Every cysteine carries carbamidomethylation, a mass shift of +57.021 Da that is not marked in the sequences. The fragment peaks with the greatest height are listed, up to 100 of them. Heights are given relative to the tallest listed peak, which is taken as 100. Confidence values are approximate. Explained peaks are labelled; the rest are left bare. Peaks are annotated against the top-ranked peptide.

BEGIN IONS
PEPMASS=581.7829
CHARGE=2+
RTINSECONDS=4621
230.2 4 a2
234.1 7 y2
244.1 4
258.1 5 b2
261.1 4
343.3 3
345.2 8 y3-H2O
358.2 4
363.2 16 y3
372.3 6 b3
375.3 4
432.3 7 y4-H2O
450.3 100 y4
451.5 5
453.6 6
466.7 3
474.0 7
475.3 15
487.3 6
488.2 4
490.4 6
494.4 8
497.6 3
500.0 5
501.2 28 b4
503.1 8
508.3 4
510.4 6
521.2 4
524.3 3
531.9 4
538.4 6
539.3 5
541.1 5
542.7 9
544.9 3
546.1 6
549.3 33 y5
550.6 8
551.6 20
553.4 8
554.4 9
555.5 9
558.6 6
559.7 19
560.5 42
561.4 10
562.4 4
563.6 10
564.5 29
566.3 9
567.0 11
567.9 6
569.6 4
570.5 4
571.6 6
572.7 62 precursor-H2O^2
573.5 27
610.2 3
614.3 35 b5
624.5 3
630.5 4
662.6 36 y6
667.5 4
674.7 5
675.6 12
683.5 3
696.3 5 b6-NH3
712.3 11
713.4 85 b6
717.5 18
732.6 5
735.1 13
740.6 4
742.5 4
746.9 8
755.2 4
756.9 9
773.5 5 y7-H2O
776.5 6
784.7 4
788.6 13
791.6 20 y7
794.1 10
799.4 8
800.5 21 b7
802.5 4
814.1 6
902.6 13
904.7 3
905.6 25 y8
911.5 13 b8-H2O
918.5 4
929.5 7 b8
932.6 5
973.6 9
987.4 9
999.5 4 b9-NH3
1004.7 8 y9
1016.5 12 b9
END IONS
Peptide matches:
* [Carbamyl]-DVNELVSESK | 90%
Modified residues: carbamylation on the N-terminus
Molecular formula: C47H79N13O21
Theoretical neutral mass: 1161.5513 Da
Mass error: -0.1 ppm
Protein: Heme-based aerotactic transducer HemAT (hemAT, O07621)

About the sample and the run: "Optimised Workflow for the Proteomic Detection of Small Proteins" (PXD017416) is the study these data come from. Derived from Bacillus subtilis subsp. subtilis str. 168. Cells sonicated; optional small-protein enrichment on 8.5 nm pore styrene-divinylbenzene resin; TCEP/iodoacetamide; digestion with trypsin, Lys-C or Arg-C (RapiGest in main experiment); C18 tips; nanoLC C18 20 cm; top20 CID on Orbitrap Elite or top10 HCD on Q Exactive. Sample details: strain: 168 trp+; material: cells; extract: Lys-C digest; method: LTQ Orbitrap Elite, CID. Cleaved with trypsin. Method used for fragmentation: CID. MS2 resolution: low (0.5 m/z tolerance).